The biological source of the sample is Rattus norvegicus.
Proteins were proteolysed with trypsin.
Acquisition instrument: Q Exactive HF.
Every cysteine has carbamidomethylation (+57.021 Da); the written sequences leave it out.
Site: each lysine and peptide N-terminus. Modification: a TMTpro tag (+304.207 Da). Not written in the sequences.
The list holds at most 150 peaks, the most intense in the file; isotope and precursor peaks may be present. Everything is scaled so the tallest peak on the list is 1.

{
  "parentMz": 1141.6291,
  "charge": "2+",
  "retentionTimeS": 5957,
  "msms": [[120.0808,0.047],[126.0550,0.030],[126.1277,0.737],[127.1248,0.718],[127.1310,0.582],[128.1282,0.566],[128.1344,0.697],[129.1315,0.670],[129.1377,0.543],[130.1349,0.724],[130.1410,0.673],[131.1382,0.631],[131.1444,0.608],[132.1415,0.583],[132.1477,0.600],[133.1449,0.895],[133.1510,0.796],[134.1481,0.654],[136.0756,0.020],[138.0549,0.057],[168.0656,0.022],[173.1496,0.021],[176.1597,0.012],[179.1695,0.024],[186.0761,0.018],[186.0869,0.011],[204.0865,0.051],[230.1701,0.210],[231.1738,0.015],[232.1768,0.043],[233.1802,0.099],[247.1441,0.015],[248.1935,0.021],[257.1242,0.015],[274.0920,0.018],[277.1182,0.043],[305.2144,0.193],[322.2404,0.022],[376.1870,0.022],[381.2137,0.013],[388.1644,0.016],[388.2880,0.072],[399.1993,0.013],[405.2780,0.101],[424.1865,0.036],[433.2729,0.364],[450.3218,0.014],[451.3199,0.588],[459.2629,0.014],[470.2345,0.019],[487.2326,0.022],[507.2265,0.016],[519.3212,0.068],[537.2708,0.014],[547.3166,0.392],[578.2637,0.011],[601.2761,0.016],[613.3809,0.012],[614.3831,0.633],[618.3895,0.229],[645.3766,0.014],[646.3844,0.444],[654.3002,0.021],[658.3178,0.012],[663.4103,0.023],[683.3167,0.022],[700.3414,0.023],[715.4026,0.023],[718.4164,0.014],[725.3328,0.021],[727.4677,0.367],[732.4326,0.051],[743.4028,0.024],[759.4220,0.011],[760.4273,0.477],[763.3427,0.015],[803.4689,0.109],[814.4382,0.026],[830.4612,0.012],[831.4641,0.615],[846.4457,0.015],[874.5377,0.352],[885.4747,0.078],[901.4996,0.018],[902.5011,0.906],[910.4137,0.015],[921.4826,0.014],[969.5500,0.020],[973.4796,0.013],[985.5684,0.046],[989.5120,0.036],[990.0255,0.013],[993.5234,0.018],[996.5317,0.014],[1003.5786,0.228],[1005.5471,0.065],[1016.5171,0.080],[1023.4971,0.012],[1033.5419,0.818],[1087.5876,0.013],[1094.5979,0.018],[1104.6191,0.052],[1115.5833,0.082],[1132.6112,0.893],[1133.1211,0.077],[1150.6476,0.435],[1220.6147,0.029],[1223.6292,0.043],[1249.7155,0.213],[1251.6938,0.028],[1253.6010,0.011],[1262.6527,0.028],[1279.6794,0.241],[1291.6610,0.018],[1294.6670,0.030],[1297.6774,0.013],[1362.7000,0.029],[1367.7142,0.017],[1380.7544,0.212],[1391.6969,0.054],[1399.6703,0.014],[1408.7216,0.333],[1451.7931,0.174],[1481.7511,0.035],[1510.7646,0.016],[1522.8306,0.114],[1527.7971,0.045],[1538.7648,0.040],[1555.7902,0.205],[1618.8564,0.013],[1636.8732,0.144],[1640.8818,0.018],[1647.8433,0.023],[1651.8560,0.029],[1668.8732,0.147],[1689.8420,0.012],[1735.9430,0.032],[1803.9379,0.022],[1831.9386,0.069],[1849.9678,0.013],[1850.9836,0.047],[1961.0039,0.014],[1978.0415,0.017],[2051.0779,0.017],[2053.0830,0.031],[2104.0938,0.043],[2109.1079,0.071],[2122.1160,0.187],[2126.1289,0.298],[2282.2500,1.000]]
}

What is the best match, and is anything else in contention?
* QNVNAAMVFEFLYK (very strong)

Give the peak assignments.
451.3199 [y(1)+], 614.3831 [y(2)+], 727.4677 [y(3)+], 874.5377 [y(4)+], 1003.5786 [y(5)+], 1150.6476 [y(6)+], 1249.7155 [y(7)+], 1380.7544 [y(8)+], 1451.7931 [y(9)+], 1522.8306 [y(10)+], 1636.8732 [y(11)+], 1735.9430 [y(12)+], 433.2729 [b(1)+], 547.3166 [b(2)+], 646.3844 [b(3)+], 760.4273 [b(4)+], 831.4641 [b(5)+], 902.5011 [b(6)+], 1033.5419 [b(7)+], 1132.6112 [b(8)+], 1279.6794 [b(9)+], 1408.7216 [b(10)+], 1555.7902 [b(11)+], 1668.8732 [b(12)+], 1831.9386 [b(13)+], 985.5684 [y(5)-H2O+], 1618.8564 [y(11)-H2O+], 743.4028 [b(4)-NH3+], 814.4382 [b(5)-NH3+], 885.4747 [b(6)-NH3+], 1016.5171 [b(7)-NH3+], 1115.5833 [b(8)-NH3+], 1262.6527 [b(9)-NH3+], 1391.6969 [b(10)-NH3+], 1538.7648 [b(11)-NH3+], 1651.8560 [b(12)-NH3+], 405.2780 [a(1)+], 519.3212 [a(2)+], 618.3895 [a(3)+], 732.4326 [a(4)+], 803.4689 [a(5)+], 1005.5471 [a(7)+], 1104.6191 [a(8)+], 1527.7971 [a(11)+], 1640.8818 [a(12)+], 1803.9379 [a(13)+], 2282.2500 [parent+], 186.0869 [internal NA], 247.1441 [internal VF], 257.1242 [internal NAA], 277.1182 [internal FE], 376.1870 [internal VFE], 388.1644 [internal NAAM], 399.1993 [internal NVNA], 424.1865 [internal FEF], 507.2265 [internal MVFE], 537.2708 [internal FEFL], 120.0808 [imm. F], 136.0756 [imm. Y], 305.2144 [intact tag], 126.1277 [tag reporter], 127.1248 [tag reporter], 127.1310 [tag reporter], 128.1282 [tag reporter], 128.1344 [tag reporter], 129.1315 [tag reporter], 129.1377 [tag reporter], 130.1349 [tag reporter], 130.1410 [tag reporter], 131.1382 [tag reporter], 131.1444 [tag reporter], 132.1415 [tag reporter], 132.1477 [tag reporter], 133.1449 [tag reporter], 133.1510 [tag reporter], 134.1481 [tag reporter]